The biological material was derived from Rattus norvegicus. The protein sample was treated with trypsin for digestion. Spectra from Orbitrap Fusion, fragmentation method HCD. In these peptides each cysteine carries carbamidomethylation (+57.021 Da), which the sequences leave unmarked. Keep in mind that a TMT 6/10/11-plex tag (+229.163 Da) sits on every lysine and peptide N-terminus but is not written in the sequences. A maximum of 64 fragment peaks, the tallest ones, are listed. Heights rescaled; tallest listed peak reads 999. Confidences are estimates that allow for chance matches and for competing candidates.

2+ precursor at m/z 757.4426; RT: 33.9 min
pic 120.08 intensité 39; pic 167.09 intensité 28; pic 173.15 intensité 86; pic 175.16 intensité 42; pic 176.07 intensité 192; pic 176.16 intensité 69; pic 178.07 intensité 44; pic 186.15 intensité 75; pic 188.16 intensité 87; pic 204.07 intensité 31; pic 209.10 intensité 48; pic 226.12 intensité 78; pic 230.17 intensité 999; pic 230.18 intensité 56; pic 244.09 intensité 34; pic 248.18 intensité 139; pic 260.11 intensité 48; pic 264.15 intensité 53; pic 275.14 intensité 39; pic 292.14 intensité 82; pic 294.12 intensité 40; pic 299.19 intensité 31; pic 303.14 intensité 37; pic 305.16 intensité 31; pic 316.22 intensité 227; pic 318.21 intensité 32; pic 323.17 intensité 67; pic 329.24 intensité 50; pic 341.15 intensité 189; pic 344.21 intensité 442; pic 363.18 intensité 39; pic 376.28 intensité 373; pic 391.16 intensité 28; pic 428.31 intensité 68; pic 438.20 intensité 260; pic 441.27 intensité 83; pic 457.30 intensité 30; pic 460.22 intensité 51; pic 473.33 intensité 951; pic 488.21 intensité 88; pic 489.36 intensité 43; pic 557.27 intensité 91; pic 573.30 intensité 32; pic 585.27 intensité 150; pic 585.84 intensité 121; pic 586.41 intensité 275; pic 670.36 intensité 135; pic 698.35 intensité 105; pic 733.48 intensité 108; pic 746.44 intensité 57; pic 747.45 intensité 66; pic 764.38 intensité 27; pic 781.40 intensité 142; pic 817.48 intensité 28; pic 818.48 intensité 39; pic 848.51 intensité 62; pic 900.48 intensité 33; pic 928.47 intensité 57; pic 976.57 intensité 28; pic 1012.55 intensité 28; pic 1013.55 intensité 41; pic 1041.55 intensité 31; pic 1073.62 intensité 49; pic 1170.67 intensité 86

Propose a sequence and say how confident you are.
NPPQDFLPK
Match probability: 99%

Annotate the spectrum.
immonium F = 120.08, internal-PQ = 226.12, tag ion = 230.17, internal-QD = 244.09, a1 = 316.22, internal-PPQ = 323.17, internal-PQD = 341.15, b1 = 344.21, y1 = 376.28, internal-QDF = 391.16, internal-PPQD = 438.20, b2 = 441.27, y2 = 473.33, internal-PQDF = 488.21, internal-PPQDF = 585.27, y8 2+ = 585.84, y3 = 586.41, internal-PPQDFL = 698.35, y4 = 733.48, b5-NH3 = 764.38, b5 = 781.40, y5 = 848.51, a6 = 900.48, b6 = 928.47, y6 = 976.57, b7 = 1041.55, y7 = 1073.62, y8 = 1170.67

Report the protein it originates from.
MICOS complex subunit (Apool, A6IV95), residues 106 to 114; the same sequence is also encoded elsewhere (other genes: 1).